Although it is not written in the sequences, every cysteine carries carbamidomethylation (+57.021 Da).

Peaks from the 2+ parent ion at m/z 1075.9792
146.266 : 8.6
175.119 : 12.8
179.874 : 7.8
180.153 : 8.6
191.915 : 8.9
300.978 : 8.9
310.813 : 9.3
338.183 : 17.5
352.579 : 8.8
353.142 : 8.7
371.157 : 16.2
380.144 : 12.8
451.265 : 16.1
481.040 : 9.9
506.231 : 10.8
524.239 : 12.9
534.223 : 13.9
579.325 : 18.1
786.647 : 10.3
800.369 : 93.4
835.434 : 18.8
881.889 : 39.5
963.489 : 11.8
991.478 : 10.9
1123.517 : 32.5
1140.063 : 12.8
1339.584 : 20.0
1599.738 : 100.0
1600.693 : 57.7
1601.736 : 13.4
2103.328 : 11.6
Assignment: ATSEYPYSECQNAAQIYR
Probability: 99%
PTMs: only the fixed ones
Precursor error: +3.0 ppm
Cleavages seen: 10 of 17
Residues the ladder does not order: A1-E4, P6-Y7, S8-E9, N12-A14
Peak labels: 175.119 [y1]; 338.183 [y2]; 371.157 [b4-H2O]; 380.144 [internal SEY]; 451.265 [y3]; 534.223 [b5-H2O]; 579.325 [y4]; 800.369 [y13^2]; 835.434 [y7]; 881.889 [y14^2]; 963.489 [y8]; 1123.517 [y9]; 1339.584 [y11]; 1599.738 [y13]

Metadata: Biological source: Homo sapiens. The sample: material: colorectal tissue, microdissected cells (FFPE); clinical group: cancer. Fragmentation | HCD.